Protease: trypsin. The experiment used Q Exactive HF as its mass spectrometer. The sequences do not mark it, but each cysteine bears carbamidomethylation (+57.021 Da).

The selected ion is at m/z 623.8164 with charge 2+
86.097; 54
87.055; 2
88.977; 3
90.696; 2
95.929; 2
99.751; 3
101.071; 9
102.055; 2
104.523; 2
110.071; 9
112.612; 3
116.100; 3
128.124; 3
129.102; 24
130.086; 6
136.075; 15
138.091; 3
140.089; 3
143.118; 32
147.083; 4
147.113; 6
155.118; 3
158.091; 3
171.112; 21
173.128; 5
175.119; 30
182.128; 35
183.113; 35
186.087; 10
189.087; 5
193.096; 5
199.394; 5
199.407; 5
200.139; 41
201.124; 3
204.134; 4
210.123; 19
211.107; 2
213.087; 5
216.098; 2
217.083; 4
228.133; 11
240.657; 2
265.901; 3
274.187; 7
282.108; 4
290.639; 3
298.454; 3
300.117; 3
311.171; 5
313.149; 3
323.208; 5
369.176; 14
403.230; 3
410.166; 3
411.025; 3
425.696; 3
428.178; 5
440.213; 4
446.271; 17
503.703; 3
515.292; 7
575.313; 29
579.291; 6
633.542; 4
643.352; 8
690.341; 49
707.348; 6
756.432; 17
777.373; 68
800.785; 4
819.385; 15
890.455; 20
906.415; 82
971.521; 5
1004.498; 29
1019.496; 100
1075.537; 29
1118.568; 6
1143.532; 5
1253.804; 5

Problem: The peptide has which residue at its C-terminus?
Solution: R = arginine.

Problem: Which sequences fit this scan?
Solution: QVLSEDEGTLR
Confidence in the match: 0.99

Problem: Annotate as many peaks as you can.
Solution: Imm-L/I = 86.097, a1 = 101.071, Imm-E = 102.055, y1-NH3 = 158.091, internal LS-CO = 173.128, y1 = 175.119, internal LS-H2O = 183.113, internal SE-CO = 189.087, a2 = 200.139, internal LS = 201.124, b2-H2O = 210.123, b2-NH3 = 211.107, internal SE = 217.083, b2 = 228.133, b3-H2O = 323.208, y4 = 446.271, y5 = 575.313, y6 = 690.341, y7 = 819.385, y8 = 906.415, y9 = 1019.496, y10 = 1118.568
Another precursor seems to contribute: DPSQLQSAVM[Oxidation]R, charge 2, m/z 624.30; its peaks: b2 = 213.087, b3 = 300.117, b4 = 428.178, y5 = 579.291, y6 = 707.348